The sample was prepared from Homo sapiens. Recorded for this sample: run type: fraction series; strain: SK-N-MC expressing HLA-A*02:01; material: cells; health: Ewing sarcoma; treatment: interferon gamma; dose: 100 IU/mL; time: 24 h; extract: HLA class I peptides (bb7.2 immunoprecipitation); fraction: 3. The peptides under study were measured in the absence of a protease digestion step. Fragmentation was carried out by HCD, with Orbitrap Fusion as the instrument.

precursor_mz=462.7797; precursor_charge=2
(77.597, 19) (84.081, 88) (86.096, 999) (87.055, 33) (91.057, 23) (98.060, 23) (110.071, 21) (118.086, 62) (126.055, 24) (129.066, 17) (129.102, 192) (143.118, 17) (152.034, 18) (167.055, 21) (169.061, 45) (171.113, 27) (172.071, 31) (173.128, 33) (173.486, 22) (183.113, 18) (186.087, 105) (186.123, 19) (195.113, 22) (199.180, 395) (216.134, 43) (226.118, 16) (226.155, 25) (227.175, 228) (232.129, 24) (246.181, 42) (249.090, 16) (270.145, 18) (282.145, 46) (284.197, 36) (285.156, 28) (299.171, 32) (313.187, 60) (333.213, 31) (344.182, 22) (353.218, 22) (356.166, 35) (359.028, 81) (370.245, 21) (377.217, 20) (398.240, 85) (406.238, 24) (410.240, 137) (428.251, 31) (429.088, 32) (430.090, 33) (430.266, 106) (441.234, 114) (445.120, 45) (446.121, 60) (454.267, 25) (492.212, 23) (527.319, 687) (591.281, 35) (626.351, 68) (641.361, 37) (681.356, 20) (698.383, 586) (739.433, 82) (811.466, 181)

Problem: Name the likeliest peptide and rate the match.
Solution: ILGNPPSKV
Match confidence: very strong

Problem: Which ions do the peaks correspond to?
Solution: {"84.081": "imm(K-NH3)", "86.096": "imm(L/I)", "87.055": "imm(N)", "118.086": "y1+", "143.118": "internal-LG-CO", "171.113": "internal-LG", "172.071": "internal-GN", "195.113": "internal-PP", "199.180": "a2+", "216.134": "internal-SK", "227.175": "b2+", "246.181": "y2+", "282.145": "internal-PPS", "284.197": "b3+", "285.156": "internal-LGN", "313.187": "internal-PSK", "333.213": "y3+", "370.245": "a4+", "398.240": "b4+", "406.238": "y8++", "410.240": "internal-PPSK", "430.266": "y4+", "454.267": "precursor-NH3++", "527.319": "y5+", "641.361": "y6+", "681.356": "y7-NH3+", "698.383": "y7+", "811.466": "y8+"}

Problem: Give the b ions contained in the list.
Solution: b2, b3 and b4.

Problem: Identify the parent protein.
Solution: RNA-binding protein PNO1 (PNO1, Q9NRX1), residues 229 to 237.

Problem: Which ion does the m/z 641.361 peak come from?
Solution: Ion: y6+. m/z: 641.361. Corresponds to the last 6 residues (NPPSKV), charge 1+.